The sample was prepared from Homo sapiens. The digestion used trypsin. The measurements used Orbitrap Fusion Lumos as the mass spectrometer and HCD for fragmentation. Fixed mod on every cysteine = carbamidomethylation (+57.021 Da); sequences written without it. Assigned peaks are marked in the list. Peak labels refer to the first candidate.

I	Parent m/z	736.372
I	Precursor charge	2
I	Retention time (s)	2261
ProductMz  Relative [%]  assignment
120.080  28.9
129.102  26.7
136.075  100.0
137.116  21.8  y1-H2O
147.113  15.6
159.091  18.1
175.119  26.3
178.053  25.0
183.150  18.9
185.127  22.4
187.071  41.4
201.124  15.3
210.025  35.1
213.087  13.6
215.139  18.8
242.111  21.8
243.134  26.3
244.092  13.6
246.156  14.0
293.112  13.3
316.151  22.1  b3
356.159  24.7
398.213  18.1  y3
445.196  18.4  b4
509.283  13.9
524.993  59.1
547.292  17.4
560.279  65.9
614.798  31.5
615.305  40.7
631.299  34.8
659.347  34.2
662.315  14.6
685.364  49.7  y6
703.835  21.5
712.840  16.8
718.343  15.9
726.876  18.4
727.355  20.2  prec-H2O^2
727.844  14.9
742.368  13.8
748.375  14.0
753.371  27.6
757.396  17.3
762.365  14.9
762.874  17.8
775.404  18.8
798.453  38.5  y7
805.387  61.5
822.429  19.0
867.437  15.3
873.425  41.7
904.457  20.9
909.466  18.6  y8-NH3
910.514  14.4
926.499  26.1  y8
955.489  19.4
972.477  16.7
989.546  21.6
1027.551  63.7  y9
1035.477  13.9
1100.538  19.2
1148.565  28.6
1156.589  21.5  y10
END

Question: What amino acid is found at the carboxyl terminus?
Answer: Residue: lysine (K).

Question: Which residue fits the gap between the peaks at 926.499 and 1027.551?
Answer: The residue matching the gap of 101.052 is threonine (T), residue mass 101.048.

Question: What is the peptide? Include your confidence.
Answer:
  SDLETQISSLNEK[+8.0142], very strong, 98%

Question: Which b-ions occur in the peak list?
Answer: b3 and b4.

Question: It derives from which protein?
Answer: Uveal autoantigen with coiled-coil domains and ankyrin repeats (UACA, Q9BZF9), residues 1234 to 1246.

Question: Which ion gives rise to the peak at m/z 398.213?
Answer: The peak at m/z 398.213 is the ion y3, which here means the last 3 residues (NEK), charge 1+.